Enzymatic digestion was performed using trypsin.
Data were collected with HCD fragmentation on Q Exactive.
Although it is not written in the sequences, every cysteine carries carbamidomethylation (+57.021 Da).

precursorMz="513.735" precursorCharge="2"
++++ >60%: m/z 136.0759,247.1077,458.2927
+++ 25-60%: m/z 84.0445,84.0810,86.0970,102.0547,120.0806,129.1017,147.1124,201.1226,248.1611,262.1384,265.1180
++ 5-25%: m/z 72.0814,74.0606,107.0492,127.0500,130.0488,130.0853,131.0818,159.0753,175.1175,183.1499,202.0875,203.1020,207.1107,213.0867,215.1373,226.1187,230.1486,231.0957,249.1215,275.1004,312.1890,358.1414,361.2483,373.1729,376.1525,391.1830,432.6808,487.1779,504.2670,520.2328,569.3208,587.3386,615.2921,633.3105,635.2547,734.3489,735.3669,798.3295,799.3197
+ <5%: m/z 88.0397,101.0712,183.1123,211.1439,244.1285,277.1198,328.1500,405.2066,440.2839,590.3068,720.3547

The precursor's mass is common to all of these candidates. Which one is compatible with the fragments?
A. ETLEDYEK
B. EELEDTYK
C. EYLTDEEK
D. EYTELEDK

D; EYTELEDK. Ion types: b and y; matched: 2 for A, 2 for B, 3 for C and 6 for D.

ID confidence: firm
Peaks accounted for: immonium T = 74.0606, immonium E-H2O = 84.0445, immonium K-NH3 = 84.0810, immonium L/I = 86.0970, immonium D = 88.0397, a1 = 102.0547, y1-H2O = 129.1017, y1-NH3 = 130.0853, immonium Y = 136.0759, y1 = 147.1124, y2-H2O = 244.1285, y2 = 262.1384, a2 = 265.1180, b2-H2O = 275.1004, y3-H2O = 373.1729, b3-H2O = 376.1525, y3 = 391.1830, y4 = 504.2670, y5-H2O = 615.2921, y5 = 633.3105, y6 = 734.3489